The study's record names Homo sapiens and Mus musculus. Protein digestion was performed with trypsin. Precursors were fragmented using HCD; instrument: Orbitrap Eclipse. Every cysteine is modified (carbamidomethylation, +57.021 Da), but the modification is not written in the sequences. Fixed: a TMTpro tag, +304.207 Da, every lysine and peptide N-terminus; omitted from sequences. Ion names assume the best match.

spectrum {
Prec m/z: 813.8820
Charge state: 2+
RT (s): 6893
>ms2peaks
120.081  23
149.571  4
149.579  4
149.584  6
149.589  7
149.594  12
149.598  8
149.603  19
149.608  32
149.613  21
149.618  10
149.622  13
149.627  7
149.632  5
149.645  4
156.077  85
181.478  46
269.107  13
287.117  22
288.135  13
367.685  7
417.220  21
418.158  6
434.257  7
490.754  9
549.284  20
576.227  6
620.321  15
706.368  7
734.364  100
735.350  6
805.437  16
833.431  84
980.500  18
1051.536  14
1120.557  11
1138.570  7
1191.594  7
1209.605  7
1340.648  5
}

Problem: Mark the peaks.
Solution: 120.081 = F immonium | 156.077 = y1 | 269.107 = y2-18 | 287.117 = y2 | 418.158 = y3 | 434.257 = b1 | 549.284 = b2 | 576.227 = y5 | 620.321 = b3 | 706.368 = a4 | 734.364 = b4 | 805.437 = a5 | 833.431 = b5 | 980.500 = b6 | 1051.536 = b7 | 1120.557 = b8-18 | 1138.570 = b8 | 1191.594 = b9-18 | 1209.605 = b9 | 1340.648 = b10

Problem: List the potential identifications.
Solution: EDANVFASAMMH 99%

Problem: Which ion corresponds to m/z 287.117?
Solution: m/z 287.117 is y2: the last 2 residues (MH), charge 1+.

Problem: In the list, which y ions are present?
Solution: y1, y2, y3 and y5.

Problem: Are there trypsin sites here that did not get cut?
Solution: Zero.

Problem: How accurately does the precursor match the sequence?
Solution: The m/z calculates to 813.8824, so the error is -0.5 ppm.